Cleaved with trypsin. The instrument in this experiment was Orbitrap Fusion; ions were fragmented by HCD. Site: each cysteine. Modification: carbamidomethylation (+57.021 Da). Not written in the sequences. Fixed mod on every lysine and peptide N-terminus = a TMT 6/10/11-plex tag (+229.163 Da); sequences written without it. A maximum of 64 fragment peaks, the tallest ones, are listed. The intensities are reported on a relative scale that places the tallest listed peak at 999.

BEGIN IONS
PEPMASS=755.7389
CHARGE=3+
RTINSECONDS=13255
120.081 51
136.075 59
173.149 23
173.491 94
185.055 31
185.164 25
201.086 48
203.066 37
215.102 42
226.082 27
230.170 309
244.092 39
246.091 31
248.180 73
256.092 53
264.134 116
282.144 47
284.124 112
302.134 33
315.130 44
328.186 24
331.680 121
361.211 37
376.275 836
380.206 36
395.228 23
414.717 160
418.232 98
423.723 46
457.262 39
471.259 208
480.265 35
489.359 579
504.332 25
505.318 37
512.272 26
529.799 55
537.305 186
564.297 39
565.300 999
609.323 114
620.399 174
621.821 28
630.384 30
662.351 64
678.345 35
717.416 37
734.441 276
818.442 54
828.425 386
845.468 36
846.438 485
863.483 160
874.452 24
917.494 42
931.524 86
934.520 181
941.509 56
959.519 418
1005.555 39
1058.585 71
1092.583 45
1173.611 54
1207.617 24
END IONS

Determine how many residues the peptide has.
Its length is 17 residues.

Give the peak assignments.
F immonium = 120.081 | internal DS-H2O = 185.055 | internal AE = 201.086 | internal DS = 203.066 | internal VD = 215.102 | internal EN-H2O = 226.082 | whole tag = 230.170 | internal EN = 244.092 | internal NM = 246.091 | internal PPS-H2O = 264.134 | internal PPS = 282.144 | internal VDS-H2O = 284.124 | internal VDS = 302.134 | internal AEN = 315.130 | internal IVD = 328.186 | b1 = 361.211 | y1 = 376.275 | internal PPSI = 395.228 | b2 = 418.232 | y2 = 489.359 | internal PSIVD = 512.272 | a3 = 537.305 | b3 = 565.300 | internal PPSIVD = 609.323 | y3 = 620.399 | b4 = 662.351 | y4-NH3 = 717.416 | y4 = 734.441 | a6 = 818.442 | b6-H2O = 828.425 | y5-H2O = 845.468 | b6 = 846.438 | y5 = 863.483 | y6-NH3 = 917.494 | a7 = 931.524 | y6 = 934.520 | b7-H2O = 941.509 | b7 = 959.519 | y7 = 1005.555 | b8 = 1058.585 | y8 = 1092.583 | b9 = 1173.611 | y9 = 1207.617

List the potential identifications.
MGFPPSIVDSAAENMIK
Confidence in the match: very strong

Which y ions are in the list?
y1, y2, y3, y4, y5, y6, y7, y8 and y9.

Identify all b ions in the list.
b1, b2, b3, b4, b6, b7, b8 and b9.